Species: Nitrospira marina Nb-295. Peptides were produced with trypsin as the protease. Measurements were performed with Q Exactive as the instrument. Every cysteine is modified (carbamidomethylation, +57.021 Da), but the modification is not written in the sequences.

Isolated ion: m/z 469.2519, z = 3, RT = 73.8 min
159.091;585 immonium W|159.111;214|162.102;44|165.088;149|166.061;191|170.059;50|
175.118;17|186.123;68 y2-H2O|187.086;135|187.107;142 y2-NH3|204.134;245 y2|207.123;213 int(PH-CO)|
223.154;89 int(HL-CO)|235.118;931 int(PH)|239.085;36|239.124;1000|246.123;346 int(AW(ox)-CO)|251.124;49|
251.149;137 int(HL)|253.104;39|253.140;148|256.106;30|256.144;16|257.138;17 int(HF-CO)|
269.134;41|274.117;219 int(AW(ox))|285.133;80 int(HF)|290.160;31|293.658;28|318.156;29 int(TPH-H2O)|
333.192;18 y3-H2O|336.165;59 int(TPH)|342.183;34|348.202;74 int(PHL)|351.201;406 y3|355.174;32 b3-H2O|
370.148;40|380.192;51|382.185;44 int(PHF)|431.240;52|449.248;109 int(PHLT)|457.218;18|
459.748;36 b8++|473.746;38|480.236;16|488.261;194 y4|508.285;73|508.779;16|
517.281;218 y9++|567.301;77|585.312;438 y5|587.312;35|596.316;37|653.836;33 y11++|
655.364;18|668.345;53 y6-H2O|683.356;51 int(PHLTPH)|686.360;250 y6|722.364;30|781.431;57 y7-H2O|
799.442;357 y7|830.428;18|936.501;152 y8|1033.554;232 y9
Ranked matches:
1. VAW(ox)PHLTPHFGK [0.60]
Precursor neutral mass: 1404.734 Da